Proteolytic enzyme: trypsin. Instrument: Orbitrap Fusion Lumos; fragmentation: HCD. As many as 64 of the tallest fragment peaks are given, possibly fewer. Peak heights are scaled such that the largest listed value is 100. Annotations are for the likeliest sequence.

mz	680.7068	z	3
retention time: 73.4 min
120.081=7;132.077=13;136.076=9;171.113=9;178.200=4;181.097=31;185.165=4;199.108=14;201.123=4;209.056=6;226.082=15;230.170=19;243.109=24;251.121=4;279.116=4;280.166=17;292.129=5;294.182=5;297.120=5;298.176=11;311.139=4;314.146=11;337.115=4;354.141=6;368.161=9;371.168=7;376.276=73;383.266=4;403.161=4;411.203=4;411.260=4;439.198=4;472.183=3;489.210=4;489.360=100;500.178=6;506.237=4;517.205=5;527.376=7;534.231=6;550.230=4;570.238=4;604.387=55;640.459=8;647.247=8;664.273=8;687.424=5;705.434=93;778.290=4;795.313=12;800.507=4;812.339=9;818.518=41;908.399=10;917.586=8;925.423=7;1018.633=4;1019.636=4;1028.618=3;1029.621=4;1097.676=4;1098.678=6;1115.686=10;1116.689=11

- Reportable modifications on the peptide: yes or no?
  Yes, specifically a TMT 6/10/11-plex tag on K16.

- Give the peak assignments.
  120.08 -> Imm-F, 136.08 -> Imm-Y, 171.11 -> int(PT-CO), 181.10 -> int(PT-H2O), 199.11 -> int(PT), 201.12 -> int(TV), 226.08 -> b2-NH3, 230.17 -> tag ion, 243.11 -> b2, 251.12 -> int(FM-CO), 279.12 -> int(FM), 280.17 -> int(PTV-H2O), 292.13 -> int(AGY), 294.18 -> y3-NH3^2, 297.12 -> b3-NH3, 298.18 -> int(PTV), 311.14 -> int(YF), 314.15 -> b3, 354.14 -> b4-NH3, 368.16 -> int(GYF), 371.17 -> b4, 376.28 -> y1, 411.26 -> int(LPTV), 439.20 -> int(AGYF), 489.36 -> y2, 506.24 -> a5, 517.21 -> b5-NH3, 534.23 -> b5, 604.39 -> y3, 664.27 -> b6-NH3, 687.42 -> y4-H2O, 705.43 -> y4, 795.31 -> b7-NH3, 800.51 -> y5-H2O, 812.34 -> b7, 818.52 -> y5, 908.40 -> b8-NH3, 917.59 -> y6, 925.42 -> b8, 1018.63 -> y7, 1019.64 -> y7+i, 1097.68 -> y8-H2O, 1115.69 -> y8, 1116.69 -> y8+i

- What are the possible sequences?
  NQAGYFMLPTVITDIK(+229.16)
Est. probability: 99%
Also possible: none close

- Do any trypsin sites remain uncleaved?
  Count: 0.

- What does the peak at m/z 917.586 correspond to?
  You are looking at y6 at m/z 917.586, which corresponds to the last 6 residues (VITDIK), charge 1+.

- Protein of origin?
  2-aminomuconic semialdehyde dehydrogenase (Aldh8a1, Q8BH00), residues 367 to 382.